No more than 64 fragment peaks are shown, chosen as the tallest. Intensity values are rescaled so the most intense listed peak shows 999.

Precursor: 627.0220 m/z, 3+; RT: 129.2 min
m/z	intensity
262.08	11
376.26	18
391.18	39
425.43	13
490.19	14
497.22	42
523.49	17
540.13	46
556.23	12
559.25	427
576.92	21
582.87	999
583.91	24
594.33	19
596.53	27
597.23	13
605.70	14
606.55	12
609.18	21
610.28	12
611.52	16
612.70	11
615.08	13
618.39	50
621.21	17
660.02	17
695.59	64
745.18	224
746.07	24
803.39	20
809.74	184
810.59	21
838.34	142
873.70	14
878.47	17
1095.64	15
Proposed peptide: [+229.1629]-YVK[+229.1629]PVATTAVEGAD (very high)
Calculated mass: 1878.0504 Da
Bond coverage: 5 of 13
Observed mass: 1878.044 Da
Cleavage: one end was not made by the enzyme
Labelled peaks: y(4) (391.18), b(6)^2+ (559.25), b(9)^2+ +TTA (695.59), b(10)^2+ +V (745.18), b(11)^2+ +E (809.74), b(12)^2+ +G (838.34)

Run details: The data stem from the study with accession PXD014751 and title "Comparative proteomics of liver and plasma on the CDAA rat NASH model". The sample derives from Rattus norvegicus. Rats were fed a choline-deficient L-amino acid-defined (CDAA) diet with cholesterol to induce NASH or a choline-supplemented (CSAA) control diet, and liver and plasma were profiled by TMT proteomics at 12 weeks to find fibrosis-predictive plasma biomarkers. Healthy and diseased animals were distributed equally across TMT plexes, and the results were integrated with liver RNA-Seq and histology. Liver homogenised, or plasma depleted of six abundant proteins; SDS denaturation, TCEP/iodoacetamide, acetone precipitation, trypsin/LysC digest, TMT labelling, high-pH reversed-phase fractionation into 8 fractions; nanoLC C18 75 cm, Orbitrap Fusion Lumos SPS-MS3. Recorded for this sample: strain: Han Wistar (RjHan:WI); time: 12 weeks on diet; diet: CDAA and CSAA animals mixed in one TMT plex. Enzymatic digestion was performed using trypsin. Instrument and fragmentation method: Orbitrap Fusion Lumos, CID. MS2 resolution: low (0.5 m/z tolerance).